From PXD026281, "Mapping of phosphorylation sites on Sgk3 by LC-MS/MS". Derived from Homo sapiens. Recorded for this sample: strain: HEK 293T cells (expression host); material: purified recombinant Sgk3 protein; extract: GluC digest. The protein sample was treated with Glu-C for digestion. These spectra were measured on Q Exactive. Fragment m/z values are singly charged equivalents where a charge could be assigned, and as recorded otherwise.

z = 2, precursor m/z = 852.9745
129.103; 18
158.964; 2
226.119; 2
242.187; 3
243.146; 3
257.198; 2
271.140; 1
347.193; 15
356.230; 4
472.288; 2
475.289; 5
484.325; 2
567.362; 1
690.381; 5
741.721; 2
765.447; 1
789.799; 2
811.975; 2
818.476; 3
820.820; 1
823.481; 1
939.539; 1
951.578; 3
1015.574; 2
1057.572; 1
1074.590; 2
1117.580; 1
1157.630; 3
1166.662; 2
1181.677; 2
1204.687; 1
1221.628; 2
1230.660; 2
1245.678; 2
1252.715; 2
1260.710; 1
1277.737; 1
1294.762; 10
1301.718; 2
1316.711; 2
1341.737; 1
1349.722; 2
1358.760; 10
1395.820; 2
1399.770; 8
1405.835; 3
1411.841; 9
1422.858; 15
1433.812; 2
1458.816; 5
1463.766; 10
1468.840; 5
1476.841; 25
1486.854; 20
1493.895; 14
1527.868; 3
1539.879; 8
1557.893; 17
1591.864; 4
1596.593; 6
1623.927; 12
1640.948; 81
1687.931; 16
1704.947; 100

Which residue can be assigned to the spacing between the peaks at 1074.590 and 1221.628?
Observed difference: 147.038. Matching residue: methionine (M) with oxidation. Residue mass: 147.035.

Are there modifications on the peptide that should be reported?
Yes, it carries oxidation on M5.

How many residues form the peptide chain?
A total of 14 residues.

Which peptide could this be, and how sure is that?
IKNKM[+15.9949]QQKSQKKAE
Confidence in the match: confident, 99%

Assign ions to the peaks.
ion	m/z
b2	242.19
y3	347.19
b3	356.23
KSQK internal	472.29
y4	475.29
b4	484.33
b5-CH4SO	567.36
y6	690.38
y7	818.48
b7-CH4SO	823.48
b8-CH4SO	951.58
b8	1015.57
y9-NH3	1057.57
y9	1074.59
y10-CH4SO	1157.63
b10-CH4SO	1166.66
y10	1221.63
b10	1230.66
b11-CH4SO	1294.76
b11-NH3	1341.74
y11	1349.72
b11	1358.76
y12-CH4SO	1399.77
b12-CH4SO	1422.86
y12	1463.77
b12-H2O	1468.84
b12	1486.85
b13-CH4SO	1493.90
y13-CH4SO	1527.87
b13-H2O	1539.88
b13	1557.89
y13	1591.86
p	1704.95

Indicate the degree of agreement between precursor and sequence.
By calculation the m/z is 852.9749, which means an error of -0.5 ppm.

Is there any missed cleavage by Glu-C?
Count: 0.

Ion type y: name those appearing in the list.
y3, y4, y6, y7, y9, y10, y11, y12 and y13.